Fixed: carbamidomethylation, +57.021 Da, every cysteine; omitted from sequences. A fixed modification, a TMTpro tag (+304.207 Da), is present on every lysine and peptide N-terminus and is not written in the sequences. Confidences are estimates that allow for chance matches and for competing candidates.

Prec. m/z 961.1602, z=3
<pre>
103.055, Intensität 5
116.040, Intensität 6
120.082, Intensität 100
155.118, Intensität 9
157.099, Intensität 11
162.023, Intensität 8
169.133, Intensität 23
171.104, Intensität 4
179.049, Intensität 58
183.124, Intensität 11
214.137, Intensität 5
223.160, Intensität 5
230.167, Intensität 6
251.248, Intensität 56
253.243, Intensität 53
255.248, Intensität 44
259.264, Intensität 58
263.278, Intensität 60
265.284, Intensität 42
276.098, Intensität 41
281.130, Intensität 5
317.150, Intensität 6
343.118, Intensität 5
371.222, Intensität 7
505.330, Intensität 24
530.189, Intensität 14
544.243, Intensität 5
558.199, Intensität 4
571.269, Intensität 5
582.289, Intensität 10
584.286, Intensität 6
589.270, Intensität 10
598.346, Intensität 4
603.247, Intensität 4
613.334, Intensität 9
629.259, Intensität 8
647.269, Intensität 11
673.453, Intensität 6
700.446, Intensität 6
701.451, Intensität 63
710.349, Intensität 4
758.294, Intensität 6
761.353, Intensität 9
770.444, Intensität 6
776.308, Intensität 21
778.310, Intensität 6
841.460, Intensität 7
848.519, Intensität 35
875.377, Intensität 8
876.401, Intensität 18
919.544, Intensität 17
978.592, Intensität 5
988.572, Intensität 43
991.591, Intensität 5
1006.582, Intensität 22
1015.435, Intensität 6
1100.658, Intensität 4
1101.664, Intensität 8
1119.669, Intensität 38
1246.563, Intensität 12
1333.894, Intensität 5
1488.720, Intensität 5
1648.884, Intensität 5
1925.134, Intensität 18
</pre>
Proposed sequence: VTPVFASIPSDM(+15.99)TVEVGTNVQLPC
Probability correct: 80%
Not ruled out: VTPVFASIP(+15.99)SDMTVEVGTNVQLPC (confidence 10%)
Positional isomers that this scan does not fully resolve.
Source protein: Peroxidasin (Pxdn, G3HBI1)
Protein's organism: Cricetulus griseus
Interpreted peaks, taking the likeliest candidate: 120.08 Imm-F, 179.05 y(1), 276.10 y(2), 505.33 b(2), 647.27 int(PSDM(+15.99)TV), 673.45 a(4), 701.45 b(4), 848.52 b(5), 919.54 b(6), 978.59 a(7), 988.57 b(7)-H2O, 1006.58 b(7), 1101.66 b(8)-H2O, 1119.67 b(8), 1648.88 b(13)-H2O

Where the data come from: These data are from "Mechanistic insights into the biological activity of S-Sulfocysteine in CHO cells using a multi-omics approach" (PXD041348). The biological material was derived from Cricetulus griseus. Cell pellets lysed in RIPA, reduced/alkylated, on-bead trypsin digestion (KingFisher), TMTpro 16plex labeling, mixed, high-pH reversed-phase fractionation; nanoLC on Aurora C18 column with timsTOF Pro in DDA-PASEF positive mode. Sample details: run type: fraction series; strain: CHO-K1 GS; material: cells; extract: tryptic peptides, high pH reversed-phase fraction; fraction: fraction 3. Protein digestion was performed with trypsin. Data acquired on timsTOF Pro.